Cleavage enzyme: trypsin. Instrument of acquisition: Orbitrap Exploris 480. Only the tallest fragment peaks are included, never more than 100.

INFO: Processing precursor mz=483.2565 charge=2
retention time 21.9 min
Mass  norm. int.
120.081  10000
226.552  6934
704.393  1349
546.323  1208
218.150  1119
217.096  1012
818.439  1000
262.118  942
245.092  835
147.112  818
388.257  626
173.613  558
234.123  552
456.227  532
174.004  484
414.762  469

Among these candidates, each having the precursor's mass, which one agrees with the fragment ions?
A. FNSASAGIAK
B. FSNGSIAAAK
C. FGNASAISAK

A fits best. Matched b and y ions by option: 7 for A, 3 for B and 3 for C.

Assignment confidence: firm, 99%
Annotation:
- 120.08: imm. F
- 147.11: y1
- 218.15: y2
- 234.12: a2
- 245.09: b2-NH3
- 262.12: b2
- 388.26: y4
- 546.32: y6
- 704.39: y8
- 818.44: y9